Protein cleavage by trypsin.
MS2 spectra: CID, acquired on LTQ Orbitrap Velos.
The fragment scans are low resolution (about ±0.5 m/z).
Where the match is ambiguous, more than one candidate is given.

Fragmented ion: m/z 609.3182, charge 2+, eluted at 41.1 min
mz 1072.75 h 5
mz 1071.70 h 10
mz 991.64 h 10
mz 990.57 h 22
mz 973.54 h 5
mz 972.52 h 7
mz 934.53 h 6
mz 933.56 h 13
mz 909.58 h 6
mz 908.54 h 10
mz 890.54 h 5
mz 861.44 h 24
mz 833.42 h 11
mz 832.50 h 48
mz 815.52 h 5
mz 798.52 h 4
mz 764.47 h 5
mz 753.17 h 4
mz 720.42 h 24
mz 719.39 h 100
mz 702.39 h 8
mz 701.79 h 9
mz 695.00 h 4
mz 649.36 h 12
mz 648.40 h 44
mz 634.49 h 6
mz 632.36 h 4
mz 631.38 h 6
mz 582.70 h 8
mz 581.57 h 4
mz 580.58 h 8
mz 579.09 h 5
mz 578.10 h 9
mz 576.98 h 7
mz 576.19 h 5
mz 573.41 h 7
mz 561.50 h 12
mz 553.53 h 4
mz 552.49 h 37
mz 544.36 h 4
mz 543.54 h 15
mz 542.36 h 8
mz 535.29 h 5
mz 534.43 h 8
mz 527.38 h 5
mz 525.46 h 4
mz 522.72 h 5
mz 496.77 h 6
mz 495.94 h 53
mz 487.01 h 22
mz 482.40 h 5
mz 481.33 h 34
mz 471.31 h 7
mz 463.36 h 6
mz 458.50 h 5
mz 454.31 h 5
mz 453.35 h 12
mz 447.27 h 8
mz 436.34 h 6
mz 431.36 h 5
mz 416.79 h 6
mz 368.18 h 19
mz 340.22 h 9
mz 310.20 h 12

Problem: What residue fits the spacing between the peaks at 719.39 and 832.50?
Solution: The spacing comes out at 113.11. That corresponds to leucine or isoleucine (L/I), residue mass 113.08.

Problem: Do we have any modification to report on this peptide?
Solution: Nope.

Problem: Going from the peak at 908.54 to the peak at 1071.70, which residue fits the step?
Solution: The peaks are 163.16 apart, matching tyrosine (Y) with residue mass 163.06.

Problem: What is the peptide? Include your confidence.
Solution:
  GGIGTLASNHYK, probability 0.99

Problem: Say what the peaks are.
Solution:
310.20 → y2
447.27 → y3
561.50 → y4
648.40 → y5
719.39 → y6
832.50 → y7
416.79 → y7^2
933.56 → y8
990.57 → y9
495.94 → y9^2
552.49 → y10^2
908.54 → b10
1071.70 → b11
631.38 → y5-NH3
702.39 → y6-NH3
815.52 → y7-NH3
972.52 → y9-H2O
487.01 → y9-H2O^2
368.18 → b5-H2O
481.33 → b6-H2O
890.54 → b10-H2O
542.36 → a7
482.40 → b6-H2O 13C
649.36 → y5 13C
720.42 → y6 13C
833.42 → y7 13C
909.58 → b10 13C
934.53 → y8 13C
991.64 → y9 13C
1072.75 → b11 13C